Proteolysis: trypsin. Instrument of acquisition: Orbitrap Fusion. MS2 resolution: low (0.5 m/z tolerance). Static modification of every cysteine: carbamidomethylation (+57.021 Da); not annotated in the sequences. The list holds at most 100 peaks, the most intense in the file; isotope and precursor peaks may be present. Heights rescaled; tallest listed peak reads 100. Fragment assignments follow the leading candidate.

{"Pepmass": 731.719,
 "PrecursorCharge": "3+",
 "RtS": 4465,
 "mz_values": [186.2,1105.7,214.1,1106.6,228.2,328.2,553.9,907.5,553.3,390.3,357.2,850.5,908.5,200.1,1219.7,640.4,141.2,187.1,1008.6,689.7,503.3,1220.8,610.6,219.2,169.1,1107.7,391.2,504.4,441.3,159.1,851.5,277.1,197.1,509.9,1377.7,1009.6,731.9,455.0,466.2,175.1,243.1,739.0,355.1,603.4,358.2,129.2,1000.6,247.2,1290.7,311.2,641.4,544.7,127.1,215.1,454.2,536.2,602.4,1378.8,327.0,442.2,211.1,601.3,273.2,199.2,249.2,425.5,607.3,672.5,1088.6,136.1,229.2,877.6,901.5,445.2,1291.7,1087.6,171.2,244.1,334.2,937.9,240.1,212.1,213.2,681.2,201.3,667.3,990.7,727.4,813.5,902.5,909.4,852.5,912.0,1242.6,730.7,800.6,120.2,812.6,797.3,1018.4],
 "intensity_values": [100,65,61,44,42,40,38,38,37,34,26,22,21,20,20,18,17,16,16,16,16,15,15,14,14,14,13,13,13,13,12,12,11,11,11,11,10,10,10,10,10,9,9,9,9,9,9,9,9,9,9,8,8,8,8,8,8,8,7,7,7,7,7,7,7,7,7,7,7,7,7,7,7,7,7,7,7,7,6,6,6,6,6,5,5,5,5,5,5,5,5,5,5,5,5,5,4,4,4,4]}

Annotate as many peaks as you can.
175.1 = y1 +R | 390.3 = y4 +GGT | 503.3 = y5 +I | 640.4 = y6 +H | 850.5 = y8 +PI | 907.5 = y9 +G | 1008.6 = y10 +T | 1105.7 = y11 +P | 553.3 = y11^2 | 1219.7 = y12 +N | 610.6 = y12^2 | 1290.7 = y13 +A | 1377.7 = y14 +S | 689.7 = y14^2 | 739.0 = y15^2 +V | 812.6 = y16^2 +F | 214.1 = b2 +NV | 328.2 = b3 +N | 441.3 = b4 +L | 672.5 = b13^2 | 1087.6 = y11-H2O | 601.3 = y12-H2O^2 | 197.1 = b2-NH3 | 311.2 = b3-NH3 | 186.2 = a2 | 120.2 = imm F | 641.4 = y6 isotope | 851.5 = y8 isotope | 908.5 = y9 isotope | 1009.6 = y10 isotope | 1106.6 = y11 isotope | 1220.8 = y12 isotope | 1291.7 = y13 isotope | 1378.8 = y14 isotope

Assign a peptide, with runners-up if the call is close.
NVNLEFVSANPTGPIHIGGTR
How sure: 99%

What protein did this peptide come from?
Arginine--tRNA ligase (argS, Q9X5M0), residues 122 to 142.